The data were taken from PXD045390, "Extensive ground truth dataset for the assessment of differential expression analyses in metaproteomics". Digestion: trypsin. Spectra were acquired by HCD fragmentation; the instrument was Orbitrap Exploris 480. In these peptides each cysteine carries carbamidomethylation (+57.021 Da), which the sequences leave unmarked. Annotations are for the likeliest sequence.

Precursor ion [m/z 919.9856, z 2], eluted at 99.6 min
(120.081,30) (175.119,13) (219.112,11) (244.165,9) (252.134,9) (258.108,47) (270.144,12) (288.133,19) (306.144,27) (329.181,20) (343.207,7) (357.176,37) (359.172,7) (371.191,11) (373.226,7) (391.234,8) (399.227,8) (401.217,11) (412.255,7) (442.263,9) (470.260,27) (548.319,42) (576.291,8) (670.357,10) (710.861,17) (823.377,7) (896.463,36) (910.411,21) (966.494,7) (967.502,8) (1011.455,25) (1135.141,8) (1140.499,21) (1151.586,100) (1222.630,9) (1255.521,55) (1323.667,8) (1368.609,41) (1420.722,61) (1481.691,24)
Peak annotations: y1 at 175.119, y3 at 343.207, y8 at 896.463, y9 at 967.502, y11 at 1151.586, y11(2+) at 576.291, y12 at 1222.630, y13 at 1323.667, y14 at 1420.722, y14(2+) at 710.861, b2 at 219.112, b3 at 306.144, b3-H2O at 288.133, b4-H2O at 401.217, b7-H2O at 670.357, int(PTA-H2O) at 252.134, int(PTA) at 270.144, immonium F at 120.081
ID: FASLPTAPSAPPVMEPAR - fairly high, 90%
Modifications: none | Elemental formula: C83H131N21O24S | Theoretical neutral mass: 1837.9397 Da | Mass error: +9.2 ppm | Share of listed intensity explained: 47% | Cleavages seen: 10 of 17 | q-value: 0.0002 | Order not shown by the fragments: F1-A2, P8-S9, P11-E15, P16-A17
Another precursor seems to contribute: ADAVLLDETSCDPLYR (2+), giving b3 at 258.108, b4 at 357.176, b5 at 470.260, y4 at 548.319, y6 at 823.377, y7 at 910.411, y8 at 1011.455, y9 at 1140.499, y10 at 1255.521, y11 at 1368.609, y12 at 1481.691